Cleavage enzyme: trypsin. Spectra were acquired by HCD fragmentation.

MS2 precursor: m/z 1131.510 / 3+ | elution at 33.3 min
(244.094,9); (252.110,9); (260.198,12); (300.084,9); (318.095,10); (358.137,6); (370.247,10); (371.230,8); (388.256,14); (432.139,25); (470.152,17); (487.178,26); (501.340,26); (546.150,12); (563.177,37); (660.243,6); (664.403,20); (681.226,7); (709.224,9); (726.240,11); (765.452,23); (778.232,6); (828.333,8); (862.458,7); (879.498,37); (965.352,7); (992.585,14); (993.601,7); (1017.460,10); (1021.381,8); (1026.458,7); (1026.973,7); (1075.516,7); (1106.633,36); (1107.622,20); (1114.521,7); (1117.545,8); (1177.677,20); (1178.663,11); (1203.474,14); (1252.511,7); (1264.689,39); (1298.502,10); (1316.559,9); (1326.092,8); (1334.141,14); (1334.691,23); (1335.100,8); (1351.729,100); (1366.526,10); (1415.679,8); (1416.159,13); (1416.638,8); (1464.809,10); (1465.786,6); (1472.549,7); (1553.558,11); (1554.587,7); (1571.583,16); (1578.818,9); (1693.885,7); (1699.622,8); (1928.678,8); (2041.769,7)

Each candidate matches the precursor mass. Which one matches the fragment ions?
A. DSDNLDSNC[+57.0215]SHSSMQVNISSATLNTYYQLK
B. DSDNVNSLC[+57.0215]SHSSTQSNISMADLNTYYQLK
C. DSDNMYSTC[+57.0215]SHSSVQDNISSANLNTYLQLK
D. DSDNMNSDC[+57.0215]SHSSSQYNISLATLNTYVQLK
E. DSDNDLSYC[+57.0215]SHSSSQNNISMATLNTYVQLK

Option C. Count the b and y ions that match: 5 for A, 4 for B, 24 for C, 7 for D and 5 for E.

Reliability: 0.99
Fragment assignments:
260.198,y2
388.256,y3
501.340,y4
664.403,y5
765.452,y6
879.498,y7
992.585,y8
1106.633,y9
1177.677,y10
1264.689,y11
1351.729,y12
1464.809,y13
1693.885,y15
1334.141,y24^2
1415.679,y25^2
318.095,b3
432.139,b4
563.177,b5
726.240,b6
1571.583,b14
1699.622,b15
1928.678,b17
2041.769,b18
1021.381,b18^2
370.247,y3-H2O
371.230,y3-NH3
862.458,y7-NH3
1334.691,y12-NH3
300.084,b3-H2O
546.150,b5-NH3
709.224,b6-NH3
1553.558,b14-H2O
244.094,internal-QD
358.137,internal-QDN